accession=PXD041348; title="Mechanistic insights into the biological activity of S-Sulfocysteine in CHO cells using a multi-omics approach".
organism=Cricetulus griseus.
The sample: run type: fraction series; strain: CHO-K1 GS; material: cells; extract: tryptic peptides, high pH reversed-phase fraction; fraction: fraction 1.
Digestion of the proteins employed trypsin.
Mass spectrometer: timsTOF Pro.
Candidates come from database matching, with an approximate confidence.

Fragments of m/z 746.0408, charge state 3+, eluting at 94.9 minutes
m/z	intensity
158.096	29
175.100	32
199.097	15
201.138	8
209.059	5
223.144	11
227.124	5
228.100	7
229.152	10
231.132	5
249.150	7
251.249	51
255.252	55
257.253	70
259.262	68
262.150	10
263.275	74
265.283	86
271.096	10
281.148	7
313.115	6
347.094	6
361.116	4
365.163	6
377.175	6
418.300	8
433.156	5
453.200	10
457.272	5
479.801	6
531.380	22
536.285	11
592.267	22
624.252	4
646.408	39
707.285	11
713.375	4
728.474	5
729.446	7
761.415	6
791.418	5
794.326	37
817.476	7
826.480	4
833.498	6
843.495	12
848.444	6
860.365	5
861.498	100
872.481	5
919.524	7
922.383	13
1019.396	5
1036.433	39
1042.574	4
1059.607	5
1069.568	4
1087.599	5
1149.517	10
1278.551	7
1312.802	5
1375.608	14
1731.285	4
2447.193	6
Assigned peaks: y2 +SR = 262.15; y3 +D = 377.18; y5 +SQ = 592.27; y6 +D = 707.29; y7 +S = 794.33; y8 +Q = 922.38; y9 +N = 1036.43; y10 +I = 1149.52; y11 +E = 1278.55; y12 +P = 1375.61; b1 +[TMTpro]-L = 418.30; b2 +L = 531.38; b3 +D = 646.41; b5 +TN = 861.50; b7 +PE = 1087.60; y9-NH3 = 1019.40; b4-H2O = 729.45; b5-H2O = 843.50; b7-H2O = 1069.57; a5 = 833.50
Call: [TMTpro]-LLDTNPEINQSDSQDSR (confidence 99%)
Modified residues: a TMTpro tag on the N-terminus
Chemical formula: C85[13C]7H151N25[15N]2O37
Share of listed intensity explained: 35%
Bond coverage: 13 of 16
Protein: E3 ubiquitin-protein ligase (Trip12, A0A9J7JCS4)
Organism: Cricetulus griseus